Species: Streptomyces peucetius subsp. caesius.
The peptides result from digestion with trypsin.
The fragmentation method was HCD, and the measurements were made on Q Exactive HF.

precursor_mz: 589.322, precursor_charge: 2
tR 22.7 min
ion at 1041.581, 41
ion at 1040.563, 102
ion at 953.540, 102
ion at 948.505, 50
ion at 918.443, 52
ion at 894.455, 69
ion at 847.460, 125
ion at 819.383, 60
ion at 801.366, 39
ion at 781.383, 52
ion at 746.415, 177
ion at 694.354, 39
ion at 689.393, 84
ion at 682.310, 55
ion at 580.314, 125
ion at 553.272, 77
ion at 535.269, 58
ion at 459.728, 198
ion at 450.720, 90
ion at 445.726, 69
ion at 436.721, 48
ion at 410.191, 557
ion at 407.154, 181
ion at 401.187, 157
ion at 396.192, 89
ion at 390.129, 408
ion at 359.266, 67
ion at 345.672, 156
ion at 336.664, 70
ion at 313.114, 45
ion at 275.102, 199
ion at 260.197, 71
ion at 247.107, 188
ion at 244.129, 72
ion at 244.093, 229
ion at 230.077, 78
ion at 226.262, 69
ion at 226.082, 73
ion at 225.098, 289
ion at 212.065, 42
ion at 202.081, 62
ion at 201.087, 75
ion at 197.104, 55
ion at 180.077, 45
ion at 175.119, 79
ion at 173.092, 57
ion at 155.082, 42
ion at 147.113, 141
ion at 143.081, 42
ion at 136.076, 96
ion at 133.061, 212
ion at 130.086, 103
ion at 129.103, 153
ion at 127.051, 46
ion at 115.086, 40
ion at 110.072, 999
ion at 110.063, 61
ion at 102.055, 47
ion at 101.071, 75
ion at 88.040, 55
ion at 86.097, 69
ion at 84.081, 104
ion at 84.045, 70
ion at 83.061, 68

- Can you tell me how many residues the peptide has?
  The peptide has 11 residues.

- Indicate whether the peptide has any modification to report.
  No modification to report.

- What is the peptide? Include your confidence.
  HSGASLHEVIK
Confidence: 99%

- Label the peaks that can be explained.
  147.113 y(1) | 260.197 y(2) | 359.266 y(3) | 953.540 y(9) | 1040.563 y(10) | 225.098 b(2) | 553.272 b(6) | 345.672 b(7)++ | 819.383 b(8) | 410.191 b(8)++ | 918.443 b(9) | 459.728 b(9)++ | 129.103 y(1)-H2O | 130.086 y(1)-NH3 | 535.269 b(6)-H2O | 336.664 b(7)-H2O++ | 801.366 b(8)-H2O | 401.187 b(8)-H2O++ | 450.720 b(9)-H2O++ | 197.104 a(2) | 580.314 prec-H2O++ | 84.045 Imm-E-H2O | 84.081 Imm-K-NH3 | 86.097 Imm-L/I | 102.055 Imm-E | 110.072 Imm-H